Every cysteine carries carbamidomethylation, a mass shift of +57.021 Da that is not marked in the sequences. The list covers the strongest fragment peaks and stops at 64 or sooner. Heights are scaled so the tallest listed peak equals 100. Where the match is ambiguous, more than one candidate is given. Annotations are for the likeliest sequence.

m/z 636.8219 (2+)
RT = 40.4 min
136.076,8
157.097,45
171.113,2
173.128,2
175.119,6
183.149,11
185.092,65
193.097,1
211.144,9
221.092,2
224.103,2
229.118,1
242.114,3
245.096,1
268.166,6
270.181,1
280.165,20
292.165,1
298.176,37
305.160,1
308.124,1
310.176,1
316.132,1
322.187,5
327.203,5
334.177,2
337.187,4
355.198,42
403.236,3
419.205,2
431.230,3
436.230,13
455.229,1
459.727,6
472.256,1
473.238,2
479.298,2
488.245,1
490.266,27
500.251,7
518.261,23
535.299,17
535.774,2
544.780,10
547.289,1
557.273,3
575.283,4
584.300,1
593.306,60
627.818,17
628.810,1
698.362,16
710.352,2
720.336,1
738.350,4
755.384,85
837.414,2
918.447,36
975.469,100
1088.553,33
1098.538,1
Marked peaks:
y1 +R: 175.119
y2 +F: 322.187
y3 +N: 436.230
y4 +V: 535.299
y5 +Y: 698.362
y6 +G: 755.384
y7 +Y: 918.447
y7^2: 459.727
y8 +G: 975.469
y9 +L: 1088.553
y9^2: 544.780
y10^2 +P: 593.306
b2 +SP: 185.092
b3 +L: 298.176
b4 +G: 355.198
b5 +Y: 518.261
b6 +G: 575.283
b7 +Y: 738.350
b8 +V: 837.414
y2-NH3: 305.160
y3-NH3: 419.205
b3-H2O: 280.165
b4-H2O: 337.187
b5-H2O: 500.251
b6-H2O: 557.273
b7-H2O: 720.336
a2: 157.097
a3: 270.181
a4: 327.203
a5: 490.266
a6: 547.289
a7: 710.352
parent-H2O^2: 627.818
int LG: 171.113
int PL-CO: 183.149
int GY-CO: 193.097
int PL: 211.144
int GY: 221.092
int PLG: 268.166
int LGY: 334.177
int PLGY: 431.230
imm. Y: 136.076
First choice: SPLGYGYVNFR (99%)
Modified residues: none; Theoretical neutral mass: 1271.6299 Da; Error: -0.5 ppm; Intensity explained: 96%; Bonds covered: 10 of 10; Stretches of unproven order: none

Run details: Conditions of this sample: run type: standard. Precursors were fragmented using HCD. Material: synthetic peptides.